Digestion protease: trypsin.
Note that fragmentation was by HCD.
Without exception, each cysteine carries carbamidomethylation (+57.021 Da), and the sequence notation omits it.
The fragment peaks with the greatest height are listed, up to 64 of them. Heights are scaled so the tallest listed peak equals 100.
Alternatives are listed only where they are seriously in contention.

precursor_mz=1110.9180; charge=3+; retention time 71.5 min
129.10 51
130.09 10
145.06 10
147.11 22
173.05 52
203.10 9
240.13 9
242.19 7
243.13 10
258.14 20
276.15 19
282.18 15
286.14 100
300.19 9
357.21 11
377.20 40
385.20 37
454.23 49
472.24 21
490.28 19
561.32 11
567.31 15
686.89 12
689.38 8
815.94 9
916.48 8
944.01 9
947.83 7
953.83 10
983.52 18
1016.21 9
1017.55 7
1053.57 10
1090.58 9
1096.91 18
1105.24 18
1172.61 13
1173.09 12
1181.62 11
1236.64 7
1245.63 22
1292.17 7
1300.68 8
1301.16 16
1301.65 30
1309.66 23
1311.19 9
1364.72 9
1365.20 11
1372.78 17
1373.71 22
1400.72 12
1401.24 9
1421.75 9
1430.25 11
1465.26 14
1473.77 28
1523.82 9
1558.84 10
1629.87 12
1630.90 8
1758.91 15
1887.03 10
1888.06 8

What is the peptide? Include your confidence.
(+43.01)-ELVSLKQEQQAFKEAADTERLALQALTEK (very high, 99%)

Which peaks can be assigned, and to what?
  286.14 b2
  173.05 b1
  129.10 y1-H2O
  454.23 b4-H2O
  377.20 y3
  385.20 b3
  1301.65 y23-NH3++ 13C
  1473.77 y26++
  1309.66 y23++
  1373.71 y24++
  1245.63 y22++
  147.11 y1
  472.24 b4
  258.14 a2
  276.15 y2
  490.28 y4
  1105.24 parent-NH3+++
  1372.78 y12
  1301.16 y23-NH3++
  567.31 b5-H2O
  282.18 int LVS-H2O
  1758.91 y16
  1465.26 y26-NH3++
  1172.61 y21-NH3++
  686.89 y12++
  1629.87 y15
  561.32 y5
  1365.20 y24-NH3++
  357.21 b6++
  1430.25 y25++
  1558.84 y14
  145.06 a1
  130.09 y1-NH3
  1053.57 y28+++
  1421.75 y25-NH3++
  944.01 y17++
  300.19 int LVS
  689.38 y6
  242.19 int LK
  1017.55 y18++
  1236.64 y22-H2O++